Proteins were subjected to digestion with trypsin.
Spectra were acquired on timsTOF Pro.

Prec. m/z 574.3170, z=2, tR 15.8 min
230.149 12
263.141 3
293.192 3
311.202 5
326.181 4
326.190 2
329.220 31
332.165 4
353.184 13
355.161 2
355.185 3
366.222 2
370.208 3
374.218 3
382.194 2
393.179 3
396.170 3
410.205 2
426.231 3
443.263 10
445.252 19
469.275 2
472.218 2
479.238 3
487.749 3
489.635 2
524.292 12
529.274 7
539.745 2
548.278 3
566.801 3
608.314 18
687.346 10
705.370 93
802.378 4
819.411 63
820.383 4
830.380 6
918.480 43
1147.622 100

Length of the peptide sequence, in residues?
11 residues.

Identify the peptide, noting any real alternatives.
TKVNPYAAGAR, secure

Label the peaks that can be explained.
230.149: b2, 311.202: b3-H2O, 329.220: b3, 353.184: y7²⁺, 374.218: y4, 410.205: y8²⁺, 426.231: b4-NH3, 443.263: b4, 445.252: y5, 608.314: y6, 705.370: y7, 802.378: y8-NH3, 819.411: y8, 918.480: y9, 1147.622: precursor